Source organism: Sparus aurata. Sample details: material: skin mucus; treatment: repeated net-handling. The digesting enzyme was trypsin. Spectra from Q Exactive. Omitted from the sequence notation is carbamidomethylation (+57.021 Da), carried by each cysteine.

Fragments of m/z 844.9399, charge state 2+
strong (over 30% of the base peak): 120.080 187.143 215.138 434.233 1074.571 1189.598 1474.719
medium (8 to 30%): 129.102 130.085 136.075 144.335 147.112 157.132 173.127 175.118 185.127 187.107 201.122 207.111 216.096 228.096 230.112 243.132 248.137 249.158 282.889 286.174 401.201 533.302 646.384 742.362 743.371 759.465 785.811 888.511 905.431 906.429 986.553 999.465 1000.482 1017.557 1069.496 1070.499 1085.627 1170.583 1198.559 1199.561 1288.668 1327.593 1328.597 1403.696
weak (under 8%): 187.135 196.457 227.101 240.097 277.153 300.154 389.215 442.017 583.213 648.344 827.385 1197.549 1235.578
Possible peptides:
* TIADVDGEELLVGTTR (almost certain)
Calculated monoisotopic mass: 1687.8628 Da
Share of listed intensity explained: 50%
Cleavages seen: 12 of 15
Source protein: EMAP like 3 (EML3, A0A671X4D2)
Location: 666-681
Neutral mass: 1687.865 Da
Marked peaks: y1 = 175.118, y4 = 434.233, y5 = 533.302, y6 = 646.384, y7 = 759.465, y8 = 888.511, y9 = 1017.557, y10 = 1074.571, y11 = 1189.598, y12 = 1288.668, y13 = 1403.696, y14 = 1474.719, b2 = 215.138, b3 = 286.174, b4 = 401.201, a2 = 187.143, int. IA-CO = 157.132, int. IA = 185.127, int. EL = 243.132, int. IAD = 300.154